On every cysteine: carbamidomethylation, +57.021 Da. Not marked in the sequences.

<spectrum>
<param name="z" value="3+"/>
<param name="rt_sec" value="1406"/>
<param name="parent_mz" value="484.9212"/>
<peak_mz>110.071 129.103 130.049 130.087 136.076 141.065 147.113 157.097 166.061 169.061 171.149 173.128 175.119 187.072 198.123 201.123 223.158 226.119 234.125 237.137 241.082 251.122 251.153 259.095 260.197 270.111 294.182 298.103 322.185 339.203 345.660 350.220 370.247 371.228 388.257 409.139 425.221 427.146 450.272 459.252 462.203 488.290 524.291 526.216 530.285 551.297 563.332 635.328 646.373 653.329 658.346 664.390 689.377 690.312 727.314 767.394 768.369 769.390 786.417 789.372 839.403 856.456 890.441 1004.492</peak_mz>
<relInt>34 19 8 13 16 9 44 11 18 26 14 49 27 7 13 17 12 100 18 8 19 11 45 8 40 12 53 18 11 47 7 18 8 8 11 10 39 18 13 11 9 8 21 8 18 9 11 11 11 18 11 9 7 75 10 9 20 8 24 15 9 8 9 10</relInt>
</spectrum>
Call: LHVVNTVCAHFR
Reliability: firm
Molecular formula: C64H101N21O16S
Error: -2.6 ppm
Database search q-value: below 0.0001
Taxon: Bos taurus
Residues whose order the peaks leave open: L1-H2
Peak identities: {"110.07": "H immonium", "175.12": "y1", "223.16": "a2", "251.15": "b2", "322.19": "y2", "345.66": "y5(2+)", "350.22": "b3", "459.25": "y3", "530.29": "y4", "563.33": "b5", "646.37": "b6-H2O", "664.39": "b6", "690.31": "y5", "789.37": "y6", "890.44": "y7", "1004.49": "y8"}

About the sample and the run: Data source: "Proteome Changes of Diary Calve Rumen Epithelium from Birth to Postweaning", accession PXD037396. Organism of origin: Bos taurus. The sample: strain: Holstein; material: rumen epithelium. Proteins were subjected to digestion with trypsin. Acquisition details: instrument Q Exactive HF, fragmentation HCD.